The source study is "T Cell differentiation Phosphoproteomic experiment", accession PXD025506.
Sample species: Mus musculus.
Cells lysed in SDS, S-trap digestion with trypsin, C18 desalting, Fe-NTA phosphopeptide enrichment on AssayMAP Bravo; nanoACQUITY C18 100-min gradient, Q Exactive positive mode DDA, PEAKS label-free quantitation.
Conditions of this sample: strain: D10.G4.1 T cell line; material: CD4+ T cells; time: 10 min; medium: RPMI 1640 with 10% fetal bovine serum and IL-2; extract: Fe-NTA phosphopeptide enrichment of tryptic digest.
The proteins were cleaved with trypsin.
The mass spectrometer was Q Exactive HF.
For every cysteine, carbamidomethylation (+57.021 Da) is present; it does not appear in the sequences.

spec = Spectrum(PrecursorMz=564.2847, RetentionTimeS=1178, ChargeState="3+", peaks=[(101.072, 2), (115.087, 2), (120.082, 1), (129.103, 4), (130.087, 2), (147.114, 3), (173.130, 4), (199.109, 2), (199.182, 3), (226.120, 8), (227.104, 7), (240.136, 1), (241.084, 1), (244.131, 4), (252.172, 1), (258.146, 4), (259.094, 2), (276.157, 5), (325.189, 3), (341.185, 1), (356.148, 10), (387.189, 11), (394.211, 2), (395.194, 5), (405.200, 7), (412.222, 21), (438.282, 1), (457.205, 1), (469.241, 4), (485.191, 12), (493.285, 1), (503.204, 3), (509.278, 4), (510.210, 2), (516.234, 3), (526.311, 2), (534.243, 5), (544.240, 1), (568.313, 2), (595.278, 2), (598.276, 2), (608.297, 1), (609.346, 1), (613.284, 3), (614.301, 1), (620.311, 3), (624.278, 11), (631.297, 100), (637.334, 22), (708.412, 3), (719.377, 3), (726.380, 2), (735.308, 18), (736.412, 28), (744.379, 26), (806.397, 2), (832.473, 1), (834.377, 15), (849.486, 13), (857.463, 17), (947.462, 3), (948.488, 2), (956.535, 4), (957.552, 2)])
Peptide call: KDS[Phospho]VPQVLLPEEEK 0.99
Modified residues: phosphorylation on S3
Formula: C71H120N17O28P
Calculated monoisotopic mass: 1689.8226 Da
Matched intensity: 76%
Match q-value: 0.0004
Protein match: Rho guanine nucleotide exchange factor 6 (Arhgef6, Q8K4I3)
Organism: Mus musculus
Measured neutral mass: 1689.832 Da
Fragment assignments: imm Q 101.072, y1-H2O 129.103, y1-NH3 130.087, y1 147.114, b2-H2O 226.120, b2-NH3 227.104, int(EE-H2O) 241.084, b2 244.131, y2-H2O 258.146, int(EE) 259.094, y2 276.157, int(VPQ) 325.189, int(PEE) 356.148, y3-H2O 387.189, y3 405.200, b4-H3PO4 412.222, int(PEEE) 485.191, b5-H3PO4 509.278, y4-H2O 516.234, y4 534.243, y5-H2O 613.284, y5 631.297, b6-H3PO4 637.334, b6 735.308, y6 744.379, b7 834.377, b8-H3PO4 849.486, y7 857.463, b8 947.462, y8 956.535